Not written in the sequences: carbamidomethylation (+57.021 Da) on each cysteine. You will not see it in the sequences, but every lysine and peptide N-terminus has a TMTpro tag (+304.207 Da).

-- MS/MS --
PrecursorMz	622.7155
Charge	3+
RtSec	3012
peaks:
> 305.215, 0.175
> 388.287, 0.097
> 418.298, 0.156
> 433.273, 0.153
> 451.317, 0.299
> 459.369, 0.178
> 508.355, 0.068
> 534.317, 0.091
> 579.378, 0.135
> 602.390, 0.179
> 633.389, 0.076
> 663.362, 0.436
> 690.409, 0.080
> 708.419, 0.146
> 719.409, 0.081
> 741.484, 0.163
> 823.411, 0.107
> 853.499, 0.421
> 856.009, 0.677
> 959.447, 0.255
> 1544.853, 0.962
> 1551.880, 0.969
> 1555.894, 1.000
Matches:
  QTELRLLEQK (0.99)
Mods: only the fixed ones | Precursor error: +0.8 ppm | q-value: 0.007 | Protein match: Pinin (PNN, Q9H307) | Protein positions: 203-212
Peak labels:
tag ion: 305.215
b1+: 433.273
y1+: 451.317
b2+: 534.317
y2+: 579.378
y7++: 602.390
b3+: 663.362
y3-H2O+: 690.409
y3+: 708.419

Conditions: The sample originates from Homo sapiens. Sample conditions: run type: fraction series; extract: whole proteome (no phospho-enrichment); tmt channels: vehicle (DMSO) or ALK inhibitor (AL1), monoculture or coculture with fibroblasts, 4 replicates each; fraction: 17. Digestion: trypsin. Analysis was carried out on Q Exactive.